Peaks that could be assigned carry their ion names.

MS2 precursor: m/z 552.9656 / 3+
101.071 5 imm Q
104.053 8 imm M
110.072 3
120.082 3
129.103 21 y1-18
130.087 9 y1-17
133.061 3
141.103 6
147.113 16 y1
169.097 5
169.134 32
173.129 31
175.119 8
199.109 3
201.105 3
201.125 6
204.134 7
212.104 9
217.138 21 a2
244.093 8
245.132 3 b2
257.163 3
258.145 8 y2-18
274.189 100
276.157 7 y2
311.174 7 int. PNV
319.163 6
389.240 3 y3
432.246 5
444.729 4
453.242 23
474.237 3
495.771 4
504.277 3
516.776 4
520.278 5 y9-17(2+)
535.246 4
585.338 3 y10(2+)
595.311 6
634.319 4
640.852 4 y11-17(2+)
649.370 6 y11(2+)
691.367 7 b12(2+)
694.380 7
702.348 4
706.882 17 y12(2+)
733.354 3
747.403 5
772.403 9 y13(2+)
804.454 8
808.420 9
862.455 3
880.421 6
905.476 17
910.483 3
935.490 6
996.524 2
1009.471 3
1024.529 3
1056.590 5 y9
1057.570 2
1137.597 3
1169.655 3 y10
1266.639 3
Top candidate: LMDQINSRPNVLEK
Certainty: 0.99
Lower-ranked matches: n/a
Mods: none
Calculated monoisotopic mass: 1655.8665 Da
Error: +5.1 ppm
Intensity explained: 30%
Protein match: Uncharacterized protein YGL041W-A, mitochondrial (YGL041W-A, P0C5N3)
Protein positions: 64-77
Measured neutral mass: 1655.875 Da

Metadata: Sample organism: Saccharomyces cerevisiae. Recorded for this sample: material: mitochondria; genotype: wild type; method: Orbitrap Exploris 480, DDA positive mode. The enzyme used for digestion was trypsin. Fragmentation used: HCD.